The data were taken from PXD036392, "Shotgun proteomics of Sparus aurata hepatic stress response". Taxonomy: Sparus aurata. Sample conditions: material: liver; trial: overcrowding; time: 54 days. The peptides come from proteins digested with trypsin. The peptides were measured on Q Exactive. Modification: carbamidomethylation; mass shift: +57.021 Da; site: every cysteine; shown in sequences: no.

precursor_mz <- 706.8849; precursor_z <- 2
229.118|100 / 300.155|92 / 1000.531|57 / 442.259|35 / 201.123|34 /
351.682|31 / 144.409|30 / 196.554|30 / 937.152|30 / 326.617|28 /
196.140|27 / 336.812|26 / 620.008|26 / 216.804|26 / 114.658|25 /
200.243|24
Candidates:
1) DLALPSSPSSPLTK, 0.60
Annotated peaks:
229.118|100 = b2+ / 300.155|92 = b3+ / 1000.531|57 = y10+ / 442.259|35 = unknown / 201.123|34 = a2+ /
351.682|31 = unknown / 144.409|30 = unknown / 196.554|30 = unknown / 937.152|30 = unknown / 326.617|28 = unknown /
196.140|27 = unknown / 336.812|26 = unknown / 620.008|26 = unknown / 216.804|26 = unknown / 114.658|25 = unknown /
200.243|24 = unknown